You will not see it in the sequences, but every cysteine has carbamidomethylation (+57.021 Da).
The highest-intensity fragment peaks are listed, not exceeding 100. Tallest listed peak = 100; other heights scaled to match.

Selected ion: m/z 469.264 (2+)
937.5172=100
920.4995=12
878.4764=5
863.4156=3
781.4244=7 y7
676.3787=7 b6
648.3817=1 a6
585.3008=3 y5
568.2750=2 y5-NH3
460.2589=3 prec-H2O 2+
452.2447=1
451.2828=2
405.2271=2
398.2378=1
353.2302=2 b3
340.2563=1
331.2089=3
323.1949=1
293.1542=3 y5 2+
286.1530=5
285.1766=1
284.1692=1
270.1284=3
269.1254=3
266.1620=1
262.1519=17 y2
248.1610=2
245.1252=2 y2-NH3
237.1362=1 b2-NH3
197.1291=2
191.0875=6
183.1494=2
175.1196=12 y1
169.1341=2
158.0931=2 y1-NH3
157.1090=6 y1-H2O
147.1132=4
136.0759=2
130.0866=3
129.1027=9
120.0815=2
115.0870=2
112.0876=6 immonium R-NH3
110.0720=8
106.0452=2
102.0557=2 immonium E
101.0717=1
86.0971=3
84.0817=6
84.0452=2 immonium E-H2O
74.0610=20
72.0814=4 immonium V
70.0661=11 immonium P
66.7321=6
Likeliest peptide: RPVPPESR
Reliability: 0.95
Modifications: none | Elemental formula: C40H68N14O12 | Calculated mass: 936.5141 Da | Protein: DUF881 domain-containing protein (SRIMR7_35855, A0ABY3ZDS9) | Position in protein: 40-47 | Neutral mass: 936.513 Da

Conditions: Origin (species): Streptomyces rimosus subsp. rimosus. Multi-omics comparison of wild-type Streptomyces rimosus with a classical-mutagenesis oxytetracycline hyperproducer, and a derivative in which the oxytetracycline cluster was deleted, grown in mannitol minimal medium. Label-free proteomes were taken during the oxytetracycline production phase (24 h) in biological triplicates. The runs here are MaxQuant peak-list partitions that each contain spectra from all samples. Sample conditions: material: cells. Digestion: trypsin. Acquisition was done on Q Exactive HF. Processing: isotope clusters collapsed and converted to charge 1; other peaks left as measured.